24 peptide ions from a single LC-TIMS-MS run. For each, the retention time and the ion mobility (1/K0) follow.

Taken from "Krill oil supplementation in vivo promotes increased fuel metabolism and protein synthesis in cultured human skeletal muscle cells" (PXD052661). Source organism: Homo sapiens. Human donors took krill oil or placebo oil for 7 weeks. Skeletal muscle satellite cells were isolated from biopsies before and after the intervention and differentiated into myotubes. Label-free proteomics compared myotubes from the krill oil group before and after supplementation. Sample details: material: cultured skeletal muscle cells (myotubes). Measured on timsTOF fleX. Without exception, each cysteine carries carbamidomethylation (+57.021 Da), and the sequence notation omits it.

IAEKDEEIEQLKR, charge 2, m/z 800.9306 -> 1/K0 0.965, RT 12.2 min
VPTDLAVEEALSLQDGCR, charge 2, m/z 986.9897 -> 1/K0 1.061, RT 39.9 min
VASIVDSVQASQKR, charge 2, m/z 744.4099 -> 1/K0 0.981, RT 15.5 min
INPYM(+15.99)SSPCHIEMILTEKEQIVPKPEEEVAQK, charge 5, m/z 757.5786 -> 1/K0 0.910, RT 33.7 min
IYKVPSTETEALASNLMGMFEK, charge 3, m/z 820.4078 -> 1/K0 0.879, RT 51.4 min
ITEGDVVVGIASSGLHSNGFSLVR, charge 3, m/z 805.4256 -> 1/K0 0.883, RT 43.5 min
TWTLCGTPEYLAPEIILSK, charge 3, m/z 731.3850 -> 1/K0 0.906, RT 53.2 min
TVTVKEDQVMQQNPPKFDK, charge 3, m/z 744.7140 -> 1/K0 0.861, RT 18.5 min
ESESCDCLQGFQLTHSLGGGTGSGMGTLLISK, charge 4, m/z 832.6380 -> 1/K0 0.971, RT 43.2 min
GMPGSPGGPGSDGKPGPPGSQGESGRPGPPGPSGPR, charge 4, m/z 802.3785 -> 1/K0 0.949, RT 15.3 min
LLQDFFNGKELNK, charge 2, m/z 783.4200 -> 1/K0 0.972, RT 30.8 min
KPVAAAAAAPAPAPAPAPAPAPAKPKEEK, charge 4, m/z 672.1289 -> 1/K0 0.916, RT 13.6 min
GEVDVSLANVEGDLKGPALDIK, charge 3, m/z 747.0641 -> 1/K0 0.863, RT 41.8 min
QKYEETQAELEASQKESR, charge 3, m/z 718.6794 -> 1/K0 0.895, RT 10.1 min
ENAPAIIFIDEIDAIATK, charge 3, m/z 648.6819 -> 1/K0 0.863, RT 60.8 min
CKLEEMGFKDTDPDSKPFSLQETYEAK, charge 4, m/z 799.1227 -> 1/K0 0.870, RT 28.1 min
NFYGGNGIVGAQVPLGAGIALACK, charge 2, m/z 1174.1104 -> 1/K0 1.134, RT 46.1 min
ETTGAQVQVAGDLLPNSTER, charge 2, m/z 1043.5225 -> 1/K0 1.074, RT 29.9 min
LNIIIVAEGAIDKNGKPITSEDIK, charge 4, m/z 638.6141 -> 1/K0 0.859, RT 40.6 min
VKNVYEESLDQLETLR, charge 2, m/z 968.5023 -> 1/K0 1.056, RT 35.2 min
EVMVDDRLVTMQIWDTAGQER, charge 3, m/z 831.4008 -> 1/K0 0.940, RT 42.2 min
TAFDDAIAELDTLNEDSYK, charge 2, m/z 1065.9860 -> 1/K0 1.084, RT 50.4 min
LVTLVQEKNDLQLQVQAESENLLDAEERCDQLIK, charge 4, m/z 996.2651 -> 1/K0 1.054, RT 49.0 min
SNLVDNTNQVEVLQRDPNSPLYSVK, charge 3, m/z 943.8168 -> 1/K0 0.940, RT 32.3 min